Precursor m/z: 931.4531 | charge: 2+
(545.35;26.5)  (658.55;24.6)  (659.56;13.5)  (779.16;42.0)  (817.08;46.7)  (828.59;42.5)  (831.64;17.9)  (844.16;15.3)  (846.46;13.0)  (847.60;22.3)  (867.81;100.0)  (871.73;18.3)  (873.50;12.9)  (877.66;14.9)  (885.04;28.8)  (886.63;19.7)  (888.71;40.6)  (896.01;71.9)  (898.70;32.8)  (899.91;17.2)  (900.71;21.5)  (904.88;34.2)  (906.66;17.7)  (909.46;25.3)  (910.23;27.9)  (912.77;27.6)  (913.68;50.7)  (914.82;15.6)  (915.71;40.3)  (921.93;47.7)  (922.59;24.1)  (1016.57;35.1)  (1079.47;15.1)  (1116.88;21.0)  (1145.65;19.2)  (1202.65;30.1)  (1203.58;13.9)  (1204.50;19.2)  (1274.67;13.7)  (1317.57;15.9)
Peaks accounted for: 545.35 y4 | 658.55 y5 | 828.59 y7 | 915.71 y8 | 1016.57 y9 | 1145.65 y10 | 1274.67 y11 | 846.46 b7 | 1204.50 b11 | 1317.57 b12 | 922.59 p-18^2 | 659.56 y5+i
Proposed peptide: LEEDTEETSGLLEQLR, probable, 90%
Chemical formula: C77H128N20O33
Error: -1.9 ppm
Matched intensity: 25%
Bond coverage: 7 of 15
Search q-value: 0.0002
Protein's organism: Mus musculus
Measured neutral mass: 1860.892 Da

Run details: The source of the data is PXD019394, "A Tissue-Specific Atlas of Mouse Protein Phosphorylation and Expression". Origin (species): Mus musculus. Sample conditions: run type: fraction series; material: brain; extract: whole proteome, in-gel tryptic digest; fraction: 3. Digestion of the proteins employed trypsin. Note that the data were acquired on LTQ Orbitrap with CID fragmentation. MS2 resolution: low (0.5 m/z tolerance).